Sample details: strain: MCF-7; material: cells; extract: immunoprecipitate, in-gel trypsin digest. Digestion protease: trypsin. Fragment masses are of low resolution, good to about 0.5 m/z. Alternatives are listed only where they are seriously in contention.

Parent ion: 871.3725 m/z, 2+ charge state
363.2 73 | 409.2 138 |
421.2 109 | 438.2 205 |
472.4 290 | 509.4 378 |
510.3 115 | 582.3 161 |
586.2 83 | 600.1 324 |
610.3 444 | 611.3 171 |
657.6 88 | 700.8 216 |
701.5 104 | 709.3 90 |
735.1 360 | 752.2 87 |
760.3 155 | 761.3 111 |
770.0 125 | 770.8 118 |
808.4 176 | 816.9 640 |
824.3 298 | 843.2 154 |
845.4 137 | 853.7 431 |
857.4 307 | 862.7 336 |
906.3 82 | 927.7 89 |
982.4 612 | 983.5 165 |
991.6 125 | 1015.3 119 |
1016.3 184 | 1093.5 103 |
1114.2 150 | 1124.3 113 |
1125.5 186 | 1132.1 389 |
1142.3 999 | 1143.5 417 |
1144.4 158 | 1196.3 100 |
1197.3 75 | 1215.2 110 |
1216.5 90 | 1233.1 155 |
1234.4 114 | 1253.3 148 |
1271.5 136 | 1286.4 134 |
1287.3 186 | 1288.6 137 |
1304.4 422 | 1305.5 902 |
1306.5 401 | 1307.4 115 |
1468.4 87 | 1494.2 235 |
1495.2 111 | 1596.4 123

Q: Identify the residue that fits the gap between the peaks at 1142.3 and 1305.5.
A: Observed difference: 163.2. Matching residue: tyrosine (Y). Residue mass: 163.1.

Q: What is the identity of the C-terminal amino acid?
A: K, lysine.

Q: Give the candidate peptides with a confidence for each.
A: SDAYYC(cam)TGDVTAW(kyn)TK, 90%

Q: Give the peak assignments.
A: y3 438.2; b5 600.1; y5 610.3; y5 isotope 611.3; y6 709.3; y12 2+ 735.1; b6 760.3; y7 824.3; b7-H2O 843.2; parent-H2O 2+ 862.7; y9 982.4; y9 isotope 983.5; b9-H2O 1015.3; y10 1142.3; y10 isotope 1143.5; b12-H2O 1286.4; b12 1304.4; y11 1305.5; y11 isotope 1306.5; y12 1468.4

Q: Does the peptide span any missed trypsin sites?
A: None present.

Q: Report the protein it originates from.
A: Poly [ADP-ribose] polymerase 1 (PARP1, P09874), residues 306 to 320.

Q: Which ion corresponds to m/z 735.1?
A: Assignment for m/z 735.1: y12 2+, i.e. the last 12 residues (YYCTGDVTAWTK), charge 2+.